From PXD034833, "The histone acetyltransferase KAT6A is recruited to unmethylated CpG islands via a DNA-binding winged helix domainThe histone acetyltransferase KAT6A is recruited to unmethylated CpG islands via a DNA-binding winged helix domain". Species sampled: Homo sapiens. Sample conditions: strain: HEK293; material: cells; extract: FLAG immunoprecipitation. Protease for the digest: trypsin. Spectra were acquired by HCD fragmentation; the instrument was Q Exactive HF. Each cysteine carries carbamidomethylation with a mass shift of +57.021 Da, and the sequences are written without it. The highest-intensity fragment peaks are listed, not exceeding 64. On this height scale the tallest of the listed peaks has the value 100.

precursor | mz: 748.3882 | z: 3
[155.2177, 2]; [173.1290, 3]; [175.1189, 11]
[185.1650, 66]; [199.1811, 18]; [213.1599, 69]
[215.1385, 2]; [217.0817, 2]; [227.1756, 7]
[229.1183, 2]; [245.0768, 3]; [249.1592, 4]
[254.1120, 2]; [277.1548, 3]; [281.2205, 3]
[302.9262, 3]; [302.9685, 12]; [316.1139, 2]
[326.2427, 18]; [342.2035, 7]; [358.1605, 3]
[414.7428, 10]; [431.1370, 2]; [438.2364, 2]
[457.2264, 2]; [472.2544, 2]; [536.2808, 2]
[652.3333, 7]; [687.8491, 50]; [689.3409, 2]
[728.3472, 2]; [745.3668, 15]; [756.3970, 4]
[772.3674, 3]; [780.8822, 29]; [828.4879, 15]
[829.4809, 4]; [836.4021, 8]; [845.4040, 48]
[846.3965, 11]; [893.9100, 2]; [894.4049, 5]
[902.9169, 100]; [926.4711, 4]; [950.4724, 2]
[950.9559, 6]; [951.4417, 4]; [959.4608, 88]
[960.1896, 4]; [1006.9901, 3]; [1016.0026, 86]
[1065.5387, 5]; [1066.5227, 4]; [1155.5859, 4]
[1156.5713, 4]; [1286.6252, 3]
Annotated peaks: y1 175.1189, a2 185.1650, int IL-28 199.1811, b2 213.1599, int DE-28 217.0817, int IL 227.1756, int LD 229.1183, int DE 245.0768, int DEA 316.1139, b3 326.2427, int ILD 342.2035, int LDE 358.1605, y7^2+ 414.7428, y8^2+ 472.2544, y9^2+ 536.2808, y11^2+ 652.3333, y12^2+ 687.8491, y13^2+ 745.3668, y14-17^2+ 772.3674, y14^2+ 780.8822, y7 828.4879, y15-18^2+ 836.4021, y15^2+ 845.4040, y16-18^2+ 893.9100, y16-17^2+ 894.4049, y16^2+ 902.9169, y8-17 926.4711, y17-17^2+ 950.9559, y17^2+ 959.4608, y18-18^2+ 1006.9901, y18^2+ 1016.0026, y19^2+ 1065.5387, y10-17 1155.5859, y11-17 1286.6252
Suggested sequence: LVILDEADAMTQDAQNALRR, probability 0.99
Modified residues: none
Elemental formula: C93H159N29O33S
Precursor mass error: +2.3 ppm
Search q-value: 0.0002
Source protein: Replication factor C subunit 5 (RFC5, P40937)
Order not fixed by the main ion series: M10-T11, A14-R19